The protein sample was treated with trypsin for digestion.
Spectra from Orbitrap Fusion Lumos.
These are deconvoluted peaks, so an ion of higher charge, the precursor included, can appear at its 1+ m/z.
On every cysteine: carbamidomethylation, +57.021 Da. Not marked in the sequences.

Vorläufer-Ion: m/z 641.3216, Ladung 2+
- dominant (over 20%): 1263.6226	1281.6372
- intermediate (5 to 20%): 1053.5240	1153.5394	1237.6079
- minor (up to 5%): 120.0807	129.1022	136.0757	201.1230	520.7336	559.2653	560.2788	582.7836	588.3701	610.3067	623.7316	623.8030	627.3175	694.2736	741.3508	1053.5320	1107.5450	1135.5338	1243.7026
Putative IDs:
1. VEGGVVDLNTLK, carrying a calcium ion in place of two protons (+37.947 Da) at an undetermined site [0.40]
Fragment matches: precursor = 1281.6372 | y10 = 1053.5240 | b11 = 1135.5338 | y5 = 588.3701 | a11 = 1107.5450 | y6 = 741.3508 | y1-H2O = 129.1022 | y11-H2O(2+) = 582.7836 | b7 = 694.2736 | a2 = 201.1230